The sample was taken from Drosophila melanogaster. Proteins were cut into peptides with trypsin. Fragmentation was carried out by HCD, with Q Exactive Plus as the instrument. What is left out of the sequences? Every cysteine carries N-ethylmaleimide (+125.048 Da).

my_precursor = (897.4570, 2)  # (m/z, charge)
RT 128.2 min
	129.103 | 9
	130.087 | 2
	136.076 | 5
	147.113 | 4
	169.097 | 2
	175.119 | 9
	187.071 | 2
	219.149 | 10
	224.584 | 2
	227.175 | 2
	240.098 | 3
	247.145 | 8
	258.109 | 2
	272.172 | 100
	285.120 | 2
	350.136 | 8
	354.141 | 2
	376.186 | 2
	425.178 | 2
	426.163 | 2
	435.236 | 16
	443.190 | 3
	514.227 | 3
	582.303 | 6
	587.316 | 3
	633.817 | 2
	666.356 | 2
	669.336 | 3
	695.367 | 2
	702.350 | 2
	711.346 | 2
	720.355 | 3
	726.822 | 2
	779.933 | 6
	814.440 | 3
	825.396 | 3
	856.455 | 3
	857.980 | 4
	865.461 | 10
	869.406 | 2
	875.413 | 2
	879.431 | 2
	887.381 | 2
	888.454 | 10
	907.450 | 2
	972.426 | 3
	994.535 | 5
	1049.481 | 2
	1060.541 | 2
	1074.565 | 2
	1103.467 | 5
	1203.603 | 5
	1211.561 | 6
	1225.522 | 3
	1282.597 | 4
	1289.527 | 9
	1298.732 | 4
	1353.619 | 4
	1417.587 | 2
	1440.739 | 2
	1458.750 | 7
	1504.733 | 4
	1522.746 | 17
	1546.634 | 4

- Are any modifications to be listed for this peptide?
  Yes. Reportable: oxidation on M7.

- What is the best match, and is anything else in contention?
  1) EGYLKEM(ox)IQVLSDPR	0.99

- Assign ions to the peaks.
  y2 272.17
b13 1522.75
precursor-H2O++ 888.45
precursor-CH4SO++ 865.46
y1 175.12
b3 350.14
b13-CH4SO 1458.75
y10 1203.60
immonium Y 136.08
b13-H2O 1504.73
b6 720.36
y5 587.32
y7 814.44
b2 187.07
y11++ 666.36
b6-H2O 702.35
y9 1074.57

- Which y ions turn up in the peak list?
  y1, y2, y5, y7, y9, y10 and y11.

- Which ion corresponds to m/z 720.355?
  The ion b6 accounts for m/z 720.355: the first 6 residues (EGYLKE), charge 1+.